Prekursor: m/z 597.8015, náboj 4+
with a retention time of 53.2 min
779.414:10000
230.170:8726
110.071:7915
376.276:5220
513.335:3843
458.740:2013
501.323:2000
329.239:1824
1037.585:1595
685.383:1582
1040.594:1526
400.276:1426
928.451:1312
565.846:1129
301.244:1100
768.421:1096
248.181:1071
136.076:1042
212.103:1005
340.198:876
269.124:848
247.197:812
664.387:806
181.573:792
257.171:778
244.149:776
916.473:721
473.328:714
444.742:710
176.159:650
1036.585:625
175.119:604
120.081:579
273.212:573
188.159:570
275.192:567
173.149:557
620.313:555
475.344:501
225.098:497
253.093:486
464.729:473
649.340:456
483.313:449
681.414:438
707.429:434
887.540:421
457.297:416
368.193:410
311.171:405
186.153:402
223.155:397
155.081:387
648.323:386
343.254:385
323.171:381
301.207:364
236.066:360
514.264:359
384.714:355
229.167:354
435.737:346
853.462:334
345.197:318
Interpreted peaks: 779.41 -> b5; 230.17 -> intact tag; 110.07 -> immonium H; 376.28 -> y1; 513.34 -> y2; 458.74 -> b6++; 501.32 -> b3; 329.24 -> b1; 685.38 -> y4; 400.28 -> b2; 928.45 -> y6-CH4SO; 301.24 -> a1; 768.42 -> y5-CH4SO; 136.08 -> immonium Y; 212.10 -> int. PN; 269.12 -> int. GPN; 664.39 -> b4; 257.17 -> y2++; 916.47 -> b6; 473.33 -> a3; 225.10 -> int. DH-CO; 253.09 -> int. DH; 649.34 -> b10++; 483.31 -> b3-H2O; 368.19 -> int. GPNV; 311.17 -> int. PNV; 155.08 -> int. GP
Candidate peptides:
* (tmt)-VATYDHIGPNVC(cam)M(ox)GDHK(tmt), probability 99%
Mods: a TMT 6/10/11-plex tag on the N-terminus, carbamidomethylation on C12, oxidation on M13 and a TMT 6/10/11-plex tag on K17; Molecular formula: C97[13C]8H164N26[15N]2O31S2; Monoisotopic mass: 2387.1768 Da; Source protein: Inositol polyphosphate-5-phosphatase A (Inpp5a, Q7TNC9); Precursor neutral mass: 2387.177 Da; Order not shown by the fragments: I7-N10, V11-M13, G14-D15

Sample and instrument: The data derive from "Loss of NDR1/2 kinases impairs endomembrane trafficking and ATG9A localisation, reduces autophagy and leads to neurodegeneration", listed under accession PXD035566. Species: Mus musculus. The sample: strain: C57BL/6J background; material: hippocampus; time: postnatal day 20; extract: total proteome (phospho-enrichment flow-through), high-pH reversed-phase fraction; tmt mix: 5 control and 5 Ndr1/2 double knockout hippocampi; fraction: high-pH fraction 4. Protease used: trypsin. Precursors were fragmented using HCD; instrument: Orbitrap Eclipse.